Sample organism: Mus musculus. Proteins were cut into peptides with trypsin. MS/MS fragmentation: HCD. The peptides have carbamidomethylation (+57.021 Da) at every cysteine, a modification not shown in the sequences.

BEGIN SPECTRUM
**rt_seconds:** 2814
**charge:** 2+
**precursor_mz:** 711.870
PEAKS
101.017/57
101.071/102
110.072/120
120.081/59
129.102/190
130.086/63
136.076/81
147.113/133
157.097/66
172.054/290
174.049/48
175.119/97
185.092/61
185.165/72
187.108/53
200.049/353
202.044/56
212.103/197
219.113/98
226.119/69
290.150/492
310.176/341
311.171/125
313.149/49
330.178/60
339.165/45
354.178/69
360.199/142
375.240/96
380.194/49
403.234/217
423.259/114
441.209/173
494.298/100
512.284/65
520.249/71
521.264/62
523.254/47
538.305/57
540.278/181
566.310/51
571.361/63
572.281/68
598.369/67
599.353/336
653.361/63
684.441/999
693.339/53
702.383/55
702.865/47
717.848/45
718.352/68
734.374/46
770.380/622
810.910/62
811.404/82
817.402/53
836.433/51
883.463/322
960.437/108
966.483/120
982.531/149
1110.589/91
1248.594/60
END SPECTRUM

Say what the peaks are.
y1+ +R 175.119
y3+ +GQ 360.199
y5+ +PD 572.281
y7+ +PT 770.380
y8+ +L 883.463
y9+ +V 982.531
y10+ +Q 1110.589
b2+ +SP 185.092
b3+ +Q 313.149
b4+ +Q 441.209
b5+ +V 540.278
b6+ +L 653.361
b5-NH3+ 523.254
a2+ 157.097
a5+ 512.284
precursor-H2O++ 702.865
internal PQQ 354.178
Imm-Q 101.071

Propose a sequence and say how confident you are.
SPQQVLPTPDGQR, 99%

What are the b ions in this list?
b2, b3, b4, b5 and b6.

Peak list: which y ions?
y1, y3, y5, y7, y8, y9 and y10.